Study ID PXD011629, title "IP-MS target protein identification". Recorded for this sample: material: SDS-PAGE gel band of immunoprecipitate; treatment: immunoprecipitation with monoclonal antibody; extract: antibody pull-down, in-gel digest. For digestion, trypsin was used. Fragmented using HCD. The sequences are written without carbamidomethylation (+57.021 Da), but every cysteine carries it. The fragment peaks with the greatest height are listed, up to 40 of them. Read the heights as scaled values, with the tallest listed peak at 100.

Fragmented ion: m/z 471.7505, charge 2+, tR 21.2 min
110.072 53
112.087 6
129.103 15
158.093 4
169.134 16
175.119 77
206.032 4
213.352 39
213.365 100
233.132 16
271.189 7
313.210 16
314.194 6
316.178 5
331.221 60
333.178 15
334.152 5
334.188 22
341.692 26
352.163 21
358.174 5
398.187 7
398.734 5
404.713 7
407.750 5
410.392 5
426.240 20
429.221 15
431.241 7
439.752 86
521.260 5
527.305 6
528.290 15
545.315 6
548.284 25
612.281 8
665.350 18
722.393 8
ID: M(+15.99)LHVDRR (prob. 99%)
Modifications: oxidation on M1
Elemental formula: C38H67N15O11S
Monoisotopic mass: 941.4865 Da
Explained intensity: 66%
Precursor neutral mass: 941.486 Da
Ion assignments: y1 at 175.119; y2 at 331.221; y4 at 545.315; y5(2+) at 341.692; b3 at 398.187; b5 at 612.281; y1-17 at 158.093; y2-18 at 313.210; y2-17 at 314.194; y3-17 at 429.221; y4-18 at 527.305; y4-17 at 528.290; y5-17 at 665.350; y5-17(2+) at 333.178; b3-64 at 334.188; b5-64 at 548.284; a2 at 233.132; parent-64(2+) at 439.752; int HVD at 352.163; immonium H at 110.072; immonium R-17 at 112.087